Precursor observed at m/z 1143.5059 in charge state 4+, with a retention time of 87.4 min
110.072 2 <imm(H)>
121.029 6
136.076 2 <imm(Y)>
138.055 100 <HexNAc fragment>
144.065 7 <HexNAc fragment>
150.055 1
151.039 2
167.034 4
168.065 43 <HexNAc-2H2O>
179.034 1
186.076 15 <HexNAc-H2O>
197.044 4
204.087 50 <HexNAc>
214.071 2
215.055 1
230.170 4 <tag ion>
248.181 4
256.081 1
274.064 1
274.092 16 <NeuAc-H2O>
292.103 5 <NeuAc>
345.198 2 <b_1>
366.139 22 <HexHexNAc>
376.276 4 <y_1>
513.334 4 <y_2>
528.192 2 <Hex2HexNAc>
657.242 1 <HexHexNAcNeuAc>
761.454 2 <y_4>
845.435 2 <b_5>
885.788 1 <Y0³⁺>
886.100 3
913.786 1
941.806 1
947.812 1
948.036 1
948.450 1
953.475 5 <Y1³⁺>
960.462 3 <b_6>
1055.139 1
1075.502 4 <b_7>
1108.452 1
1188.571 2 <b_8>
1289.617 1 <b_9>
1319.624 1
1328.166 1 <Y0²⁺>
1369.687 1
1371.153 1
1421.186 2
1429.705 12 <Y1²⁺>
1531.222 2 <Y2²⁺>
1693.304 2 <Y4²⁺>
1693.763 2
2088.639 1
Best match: [TMT6plex]-DQC[Carbamidomethyl]IVDDITYNVN[Glycan:HexNAc4Hex5NeuAc1]DTFHK[TMT6plex] as its M+2 isotope (0.90)
Modifications: a TMT 6/10/11-plex tag on the N-terminus, carbamidomethylation on C3, an N-glycan of composition HexNAc4Hex5NeuAc1 on N13 and a TMT 6/10/11-plex tag on K18 | Calculated monoisotopic mass: 4567.9822 Da | Matched intensity: 87% | Bonds covered: 9 of 17 | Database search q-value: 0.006 | Neutral mass: 4569.994 Da (M+2 peak) | Order not fixed by the main ion series: Q2-V5, Y10-D14, T15-F16

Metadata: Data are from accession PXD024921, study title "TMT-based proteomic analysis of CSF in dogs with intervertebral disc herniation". Sample source (organism): Canis lupus familiaris. The digestion used trypsin. Instrument | Q Exactive Plus.